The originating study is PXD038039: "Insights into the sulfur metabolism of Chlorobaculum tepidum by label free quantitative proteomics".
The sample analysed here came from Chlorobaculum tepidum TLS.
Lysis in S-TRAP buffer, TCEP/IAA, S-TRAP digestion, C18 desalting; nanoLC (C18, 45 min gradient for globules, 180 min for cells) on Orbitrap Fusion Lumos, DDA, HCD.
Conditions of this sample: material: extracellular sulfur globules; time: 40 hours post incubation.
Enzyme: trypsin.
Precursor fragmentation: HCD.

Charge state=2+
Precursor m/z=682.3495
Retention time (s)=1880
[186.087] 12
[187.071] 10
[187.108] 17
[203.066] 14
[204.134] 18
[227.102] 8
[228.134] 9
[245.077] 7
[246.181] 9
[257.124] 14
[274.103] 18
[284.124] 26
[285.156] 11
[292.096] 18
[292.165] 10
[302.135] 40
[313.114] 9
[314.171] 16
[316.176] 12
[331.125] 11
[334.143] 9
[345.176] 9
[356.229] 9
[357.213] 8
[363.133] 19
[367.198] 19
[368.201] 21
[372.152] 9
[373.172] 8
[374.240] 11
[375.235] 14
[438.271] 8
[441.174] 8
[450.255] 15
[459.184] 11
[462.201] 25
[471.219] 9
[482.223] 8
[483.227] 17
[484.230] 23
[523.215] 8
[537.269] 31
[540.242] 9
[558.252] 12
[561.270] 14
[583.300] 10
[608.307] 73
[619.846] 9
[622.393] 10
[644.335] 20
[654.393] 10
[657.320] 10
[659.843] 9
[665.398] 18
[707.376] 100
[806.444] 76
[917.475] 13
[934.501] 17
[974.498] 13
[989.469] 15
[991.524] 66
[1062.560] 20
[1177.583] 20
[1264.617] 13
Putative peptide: VSDAGQVVAM[Dioxidation]QVK, very likely, 90%
Calculated monoisotopic mass: 1362.6813 Da
Error: +2.3 ppm
Bonds covered: 11 of 12
Protein: Co-chaperonin GroES (groES, Q8KF03)
Protein's organism: Chlorobaculum tepidum
Observed mass: 1362.684 Da
Stretches of unproven order: V12-K13
Fragment assignments: y6 = 707.376, y7 = 806.444, y5 = 608.307, y9 = 991.524, b3 = 302.135, y4 = 537.269, b3-H2O = 284.124, internal VAM[Dioxidation]Q = 462.201, y11 = 1177.583, y10 = 1062.560, internal AM[Dioxidation]Q = 363.133, internal M[Dioxidation]Q = 292.096, internal SDA = 274.103, y8 = 934.501, b2 = 187.108, internal AGQ = 257.124, internal SD = 203.066, y8-NH3 = 917.475, y9-NH3 = 974.498, y12 = 1264.617, b6 = 558.252, internal GQ = 186.087, internal GQV = 285.156, y3 = 374.240, internal SDAG = 331.125, b7 = 657.320, internal DA = 187.071, internal DAGQ = 372.152, y3-H2O = 356.229, b6-H2O = 540.242, y2 = 246.181, a4 = 345.176, internal VAM[Dioxidation] = 334.143, internal QV = 228.134, y3-NH3 = 357.213, b4 = 373.172